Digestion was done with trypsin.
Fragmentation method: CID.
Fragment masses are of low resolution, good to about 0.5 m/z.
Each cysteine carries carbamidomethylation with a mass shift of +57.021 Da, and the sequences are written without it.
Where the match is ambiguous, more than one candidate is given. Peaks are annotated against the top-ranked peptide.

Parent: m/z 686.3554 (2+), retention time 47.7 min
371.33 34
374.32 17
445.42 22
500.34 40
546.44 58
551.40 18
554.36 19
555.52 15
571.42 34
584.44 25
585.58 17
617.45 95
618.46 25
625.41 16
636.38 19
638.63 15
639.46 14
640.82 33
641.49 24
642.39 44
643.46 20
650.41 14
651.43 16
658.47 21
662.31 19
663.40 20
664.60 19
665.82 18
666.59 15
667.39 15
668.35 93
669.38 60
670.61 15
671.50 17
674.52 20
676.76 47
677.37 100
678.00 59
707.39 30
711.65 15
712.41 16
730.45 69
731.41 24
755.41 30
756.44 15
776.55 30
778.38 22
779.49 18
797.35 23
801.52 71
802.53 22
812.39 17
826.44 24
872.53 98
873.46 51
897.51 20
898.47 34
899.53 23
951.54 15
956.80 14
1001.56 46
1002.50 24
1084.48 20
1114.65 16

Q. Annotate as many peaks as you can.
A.
374.32 → y4
445.42 → y5 +A
546.44 → y6 +T
617.45 → y7 +A
730.45 → y8 +L
801.52 → y9 +A
872.53 → y10 +A
1001.56 → y11 +E
1114.65 → y12 +L
371.33 → b3 +CPL
500.34 → b4 +E
571.42 → b5 +A
642.39 → b6 +A
755.41 → b7 +L
826.44 → b8 +A
677.37 → parent-H2O++
618.46 → y7 isotope
643.46 → b6 isotope
731.41 → y8 isotope
756.44 → b7 isotope
802.53 → y9 isotope
873.46 → y10 isotope
1002.50 → y11 isotope

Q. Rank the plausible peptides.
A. {"CPLEAALATAAAGR": "99%"}

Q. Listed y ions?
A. y4, y5, y6, y7, y8, y9, y10, y11 and y12.

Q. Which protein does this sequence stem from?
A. Uncharacterized protein (CHLRE_17g718650v5, A0A2K3CQ53), residues 149 to 162.

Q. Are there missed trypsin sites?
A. No.

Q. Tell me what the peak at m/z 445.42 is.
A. That's y5 at m/z 445.42, in other words the last 5 residues (AAAGR), charge 1+.